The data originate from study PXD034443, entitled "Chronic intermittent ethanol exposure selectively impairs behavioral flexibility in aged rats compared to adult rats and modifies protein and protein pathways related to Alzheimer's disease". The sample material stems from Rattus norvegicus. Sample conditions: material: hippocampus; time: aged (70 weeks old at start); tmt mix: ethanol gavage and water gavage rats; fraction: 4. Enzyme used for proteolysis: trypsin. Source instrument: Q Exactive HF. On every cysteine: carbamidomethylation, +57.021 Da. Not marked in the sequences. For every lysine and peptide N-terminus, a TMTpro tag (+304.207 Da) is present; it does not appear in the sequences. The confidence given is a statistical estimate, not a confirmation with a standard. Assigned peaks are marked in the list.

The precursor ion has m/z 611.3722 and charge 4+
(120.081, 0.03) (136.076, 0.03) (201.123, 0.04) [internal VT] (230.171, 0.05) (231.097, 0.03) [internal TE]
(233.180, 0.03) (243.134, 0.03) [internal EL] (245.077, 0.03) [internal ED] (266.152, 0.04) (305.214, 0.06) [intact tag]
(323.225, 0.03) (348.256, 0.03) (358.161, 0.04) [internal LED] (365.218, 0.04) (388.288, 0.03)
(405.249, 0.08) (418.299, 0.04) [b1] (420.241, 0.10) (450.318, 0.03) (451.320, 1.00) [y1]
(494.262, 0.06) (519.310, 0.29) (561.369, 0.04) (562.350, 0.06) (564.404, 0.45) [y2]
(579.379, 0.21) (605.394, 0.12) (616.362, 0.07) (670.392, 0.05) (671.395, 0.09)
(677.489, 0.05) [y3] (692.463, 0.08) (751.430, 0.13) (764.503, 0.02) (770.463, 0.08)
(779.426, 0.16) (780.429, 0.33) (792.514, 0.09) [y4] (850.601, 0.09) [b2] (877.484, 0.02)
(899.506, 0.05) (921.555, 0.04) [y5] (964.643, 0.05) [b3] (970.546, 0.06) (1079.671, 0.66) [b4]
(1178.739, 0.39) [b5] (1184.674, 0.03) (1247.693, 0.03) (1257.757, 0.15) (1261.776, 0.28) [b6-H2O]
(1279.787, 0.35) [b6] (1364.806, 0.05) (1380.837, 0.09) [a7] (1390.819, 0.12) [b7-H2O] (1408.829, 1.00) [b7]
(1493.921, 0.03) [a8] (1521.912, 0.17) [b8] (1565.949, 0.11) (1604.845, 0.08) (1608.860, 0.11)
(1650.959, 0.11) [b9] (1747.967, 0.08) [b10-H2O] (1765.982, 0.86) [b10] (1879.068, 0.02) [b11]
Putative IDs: {"IKNDVTELEDLIK": 0.99}
Mods: only the fixed ones
Chemical formula: C91[13C]21H191N19[15N]6O33
Calculated monoisotopic mass: 2441.4563 Da
Precursor mass error: +1.4 ppm
Share of listed intensity explained: 68%
Cleavages seen: 12 of 12
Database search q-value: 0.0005
Observed mass: 2441.460 Da
Residues whose order the peaks leave open: none